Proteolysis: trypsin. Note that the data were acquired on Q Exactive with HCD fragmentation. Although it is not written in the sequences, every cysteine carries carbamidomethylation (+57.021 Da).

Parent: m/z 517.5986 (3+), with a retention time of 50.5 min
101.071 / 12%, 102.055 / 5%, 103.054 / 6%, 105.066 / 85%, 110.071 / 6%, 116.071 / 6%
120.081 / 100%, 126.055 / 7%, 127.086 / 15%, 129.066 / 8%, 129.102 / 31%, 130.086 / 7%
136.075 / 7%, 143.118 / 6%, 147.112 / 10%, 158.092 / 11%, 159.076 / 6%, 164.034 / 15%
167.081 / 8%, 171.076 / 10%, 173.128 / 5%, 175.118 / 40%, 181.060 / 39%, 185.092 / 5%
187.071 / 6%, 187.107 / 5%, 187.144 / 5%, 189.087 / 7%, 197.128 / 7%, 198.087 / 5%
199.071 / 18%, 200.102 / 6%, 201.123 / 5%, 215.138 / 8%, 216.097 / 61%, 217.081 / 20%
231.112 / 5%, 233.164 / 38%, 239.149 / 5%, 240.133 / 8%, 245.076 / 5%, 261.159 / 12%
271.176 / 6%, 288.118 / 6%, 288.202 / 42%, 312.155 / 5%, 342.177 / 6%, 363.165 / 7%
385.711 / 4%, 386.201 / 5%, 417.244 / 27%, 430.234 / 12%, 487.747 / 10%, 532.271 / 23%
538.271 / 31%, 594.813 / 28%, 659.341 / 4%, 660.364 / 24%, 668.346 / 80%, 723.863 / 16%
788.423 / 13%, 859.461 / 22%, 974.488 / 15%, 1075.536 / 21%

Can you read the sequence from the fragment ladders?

The precursor ion at m/z 517.5986 carries charge 3+, so its neutral mass is 1549.774 Da.

The y series goes from the C-terminus, and its starting value is water plus a proton (19.018):
y1 175.118: +156.100 = R
y2 288.202: +113.084 = L/I
y3 417.244: +129.042 = E
y4 532.271: +115.027 = D
y5 660.364: +128.093 = K
y6 788.423: +128.059 = Q
y7 859.461: +71.038 = A
y8 974.488: +115.027 = D
y9 1075.536: +101.048 = T
What remains between the final y ion and the whole peptide (MH+)? 475.25 = unidentified residues

b series, N-terminal residue first, counted from a proton (1.007):
b2 216.097: +215.090 = perhaps N + T, or Q + S (order unknown)
b3 363.165: +147.068 = F

From b 363.165, y 1075.536 and the neutral mass: 113.09 = L/I

These steps get as far as (215.090 Da)FLTDAQKDELR, leaving the gaps open. Mass does not tell L from I, so L stands for either.

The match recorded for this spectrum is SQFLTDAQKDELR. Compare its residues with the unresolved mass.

SQ weighs 215.091, for the gap of 215.090.
The peptide's calculated mass is 1549.774 Da.

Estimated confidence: 99%
Fragment matches: 101.071 [immonium Q], 102.055 [immonium E], 120.081 [immonium F], 158.092 [y1-NH3], 159.076 [int(DA-CO)], 175.118 [y1], 187.071 [int(DA)], 187.144 [int(LT-CO)], 189.087 [int(TD-CO)], 197.128 [int(LT-H2O)], 198.087 [b2-H2O], 199.071 [b2-NH3], 200.102 [int(AQ)], 215.138 [int(LT)], 216.097 [b2], 217.081 [int(TD)], 233.164 [int(FL-CO)], 245.076 [int(DE)], 261.159 [int(FL)], 271.176 [y2-NH3], 288.118 [int(TDA)], 288.202 [y2], 363.165 [b3], 385.711 [y6-H2O^2+], 386.201 [y6-NH3^2+], 417.244 [y3], 430.234 [y7^2+], 487.747 [y8^2+], 532.271 [y4], 538.271 [y9^2+], 594.813 [y10^2+], 659.341 [y11-H2O^2+], 660.364 [y5], 668.346 [y11^2+], 723.863 [y12-NH3^2+], 788.423 [y6], 859.461 [y7], 974.488 [y8], 1075.536 [y9]